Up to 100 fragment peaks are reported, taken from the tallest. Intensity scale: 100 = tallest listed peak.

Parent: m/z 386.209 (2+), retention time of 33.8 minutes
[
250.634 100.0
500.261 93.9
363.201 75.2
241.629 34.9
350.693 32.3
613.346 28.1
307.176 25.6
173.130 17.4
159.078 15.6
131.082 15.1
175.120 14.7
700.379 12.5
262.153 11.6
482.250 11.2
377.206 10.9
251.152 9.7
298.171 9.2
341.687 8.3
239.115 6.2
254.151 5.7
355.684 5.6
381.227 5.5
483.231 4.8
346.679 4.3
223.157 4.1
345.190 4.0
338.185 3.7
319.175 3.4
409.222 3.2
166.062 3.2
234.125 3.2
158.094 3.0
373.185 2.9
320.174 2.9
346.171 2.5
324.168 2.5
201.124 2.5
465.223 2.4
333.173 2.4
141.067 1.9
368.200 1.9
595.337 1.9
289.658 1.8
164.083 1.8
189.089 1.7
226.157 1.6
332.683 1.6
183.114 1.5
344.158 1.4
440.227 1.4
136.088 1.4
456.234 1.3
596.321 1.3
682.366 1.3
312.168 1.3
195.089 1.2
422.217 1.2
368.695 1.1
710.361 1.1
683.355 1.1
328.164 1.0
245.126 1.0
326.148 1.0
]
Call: ASLHTSR
Assignment confidence: very strong, 99%
Also possible: none in contention
Modified residues: none | Monoisotopic mass: 770.4035 Da | Explained intensity: 92% | Bonds covered: 6 of 6 | Neutral mass: 770.403 Da | Termini: one end was not made by the enzyme | Order not shown by the fragments: none
Peak annotations: a2 (131.082), b2-H2O (141.067), y1-NH3 (158.094), b2 (159.078), int SL-CO (173.130), y1 (175.120), int SL-H2O (183.114), int TS (189.089), int SL (201.124), int LH-CO (223.157), int HT (239.115), y4-H2O²⁺ (241.629), y2-NH3 (245.126), y4²⁺ (250.634), int LH (251.152), b3-H2O (254.151), y2 (262.153), y5-H2O²⁺ (298.171), y5²⁺ (307.176), int SLH-H2O (320.174), int HTS (326.148), int SLH (338.185), y6-H2O²⁺ (341.687), y3-H2O (345.190), y3-NH3 (346.171), y6²⁺ (350.693), y3 (363.201), precursor-H2O²⁺ (377.206), a4 (381.227), b4 (409.222), y4-H2O (482.250), y4-NH3 (483.231), y4 (500.261), y5-H2O (595.337), y5-NH3 (596.321), y5 (613.346), y6-H2O (682.366), y6-NH3 (683.355), y6 (700.379)

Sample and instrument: Proteolysis: trypsin. MS/MS on Orbitrap Exploris 480, fragmentation by HCD.